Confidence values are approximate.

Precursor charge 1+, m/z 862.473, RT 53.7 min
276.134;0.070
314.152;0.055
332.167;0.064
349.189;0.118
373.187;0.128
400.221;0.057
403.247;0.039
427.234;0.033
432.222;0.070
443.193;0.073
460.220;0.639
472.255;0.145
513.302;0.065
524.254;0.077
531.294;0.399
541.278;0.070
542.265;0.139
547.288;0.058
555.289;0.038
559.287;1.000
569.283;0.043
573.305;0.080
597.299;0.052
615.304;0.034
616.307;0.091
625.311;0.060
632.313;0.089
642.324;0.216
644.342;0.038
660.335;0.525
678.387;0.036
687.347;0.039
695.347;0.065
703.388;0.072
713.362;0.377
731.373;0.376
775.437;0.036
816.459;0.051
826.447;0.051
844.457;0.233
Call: SPFQVTAL, probability 0.99
Modifications: none; Elemental formula: C40H63N9O12; Theoretical neutral mass: 861.4596 Da; Bonds covered: 6 of 7; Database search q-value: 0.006; Protein match: Filamin-A (FLNA, P21333); Location: 1734-1741; Observed mass: 861.466 Da; Residues whose order the peaks leave open: F3-Q4
What each peak is: [(276.134, "FQ internal"), (373.187, "PFQ internal"), (400.221, "QVTA internal"), (432.222, "a4"), (443.193, "b4-NH3"), (460.220, "b4"), (472.255, "PFQV internal"), (513.302, "y5-H2O"), (531.294, "a5"), (541.278, "b5-H2O"), (542.265, "b5-NH3"), (559.287, "b5"), (573.305, "PFQVT internal"), (642.324, "b6-H2O"), (644.342, "PFQVTA internal"), (660.335, "b6"), (678.387, "y6"), (703.388, "a7"), (713.362, "b7-H2O"), (731.373, "b7"), (775.437, "y7"), (844.457, "precursor-H2O")]

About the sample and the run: The analysed material came from Homo sapiens. Conditions of this sample: material: pancreatic islets; clinical group: non-diabetic donor; treatment: none (untreated); extract: HLA class I-bound peptides (W6/32 immunoprecipitation). Digestion enzyme: none used. The measurements were made on timsTOF SCP.